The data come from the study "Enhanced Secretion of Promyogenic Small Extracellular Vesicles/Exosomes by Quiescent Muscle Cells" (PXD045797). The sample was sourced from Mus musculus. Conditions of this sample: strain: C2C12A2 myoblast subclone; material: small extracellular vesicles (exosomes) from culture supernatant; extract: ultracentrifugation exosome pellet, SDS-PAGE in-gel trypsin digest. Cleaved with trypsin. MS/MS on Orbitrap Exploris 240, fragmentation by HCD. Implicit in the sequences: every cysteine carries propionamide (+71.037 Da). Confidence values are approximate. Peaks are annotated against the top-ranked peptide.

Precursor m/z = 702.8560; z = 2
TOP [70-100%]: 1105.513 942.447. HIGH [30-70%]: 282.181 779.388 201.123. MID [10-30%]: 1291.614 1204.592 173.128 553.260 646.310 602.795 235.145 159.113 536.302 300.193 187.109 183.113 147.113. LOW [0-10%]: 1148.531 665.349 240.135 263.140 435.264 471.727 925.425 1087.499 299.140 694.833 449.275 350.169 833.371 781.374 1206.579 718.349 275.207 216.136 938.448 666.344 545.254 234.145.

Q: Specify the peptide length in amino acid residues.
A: It has 12 residues.

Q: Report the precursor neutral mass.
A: Take the m/z, subtract 1.00728, multiply what remains by 2, and you get 1403.697 Da.

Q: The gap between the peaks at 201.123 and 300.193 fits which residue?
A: The residue mass of valine (V) is 99.068, which matches the gap of 99.070.

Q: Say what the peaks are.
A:
y1: 147.113
int SV-CO: 159.113
a2: 173.128
b2-H2O: 183.113
int SV: 187.109
b2: 201.123
int SK: 216.136
int VY-CO: 235.145
int VY: 263.140
y2: 275.207
b3-H2O: 282.181
b3: 300.193
int SVY: 350.169
y4: 449.275
y8++: 471.727
y5: 536.302
y9++: 553.260
y10++: 602.795
y11++: 646.310
y6: 665.349
y7: 779.388
y8-NH3: 925.425
y8: 942.447
y9-H2O: 1087.499
y9: 1105.513
y10: 1204.592
y11: 1291.614

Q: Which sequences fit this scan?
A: ISVYYNESSSKK
Assignment confidence: firm, 99%

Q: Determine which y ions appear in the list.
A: y1, y2, y4, y5, y6, y7, y8, y9, y10 and y11.

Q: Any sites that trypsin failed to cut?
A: 1 altogether: after K11.

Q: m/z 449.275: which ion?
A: m/z 449.275 is identified as y4, representing the last 4 residues (SSKK), charge 1+.

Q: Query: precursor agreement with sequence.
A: Referenced to the computed m/z of 702.8539, the error is +3.0 ppm.